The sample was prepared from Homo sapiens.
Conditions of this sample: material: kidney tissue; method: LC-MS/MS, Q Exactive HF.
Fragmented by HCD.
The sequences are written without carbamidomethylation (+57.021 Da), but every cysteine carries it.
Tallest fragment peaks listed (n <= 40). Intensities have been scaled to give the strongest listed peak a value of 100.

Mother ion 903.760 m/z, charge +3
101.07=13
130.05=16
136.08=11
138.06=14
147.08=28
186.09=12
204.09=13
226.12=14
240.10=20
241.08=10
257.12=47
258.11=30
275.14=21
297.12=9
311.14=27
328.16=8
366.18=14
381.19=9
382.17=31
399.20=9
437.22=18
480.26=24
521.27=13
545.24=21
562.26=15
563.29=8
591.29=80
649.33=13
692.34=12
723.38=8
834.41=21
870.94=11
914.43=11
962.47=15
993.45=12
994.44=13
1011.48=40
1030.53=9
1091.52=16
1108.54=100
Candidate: QQAAYYGQTPGPGGPQPPPTQQGQQQ (prob. 90%)
Modifications: none; Monoisotopic mass: 2708.2579 Da; Share of listed intensity explained: 71%; From protein: Far upstream element-binding protein 2 (KHSRP, Q92945); Residues: 684-709; Measured neutral mass: 2708.258 Da
Fragment matches: y10 1108.54 | b2 257.12 | y9 1011.48 | b4-NH3 382.17 | y2-NH3 258.11 | y1 147.08 | b3-NH3 311.14 | b5-NH3 545.24 | y2 275.14 | b2-NH3 240.10 | internal PGGPQ 437.22 | y1-NH3 130.05 | y10-NH3 1091.52 | b5 562.26 | internal PQ 226.12 | internal PGPGG 366.18 | a1 101.07 | internal PPPTQ 521.27 | b9-H2O iso1 994.44 | internal PPPTQQ 649.33 | b9-H2O 993.45 | internal GQ 186.09 | immonium Y 136.08 | y8 914.43 | b4-H2O 381.19 | b4 399.20 | b3 328.16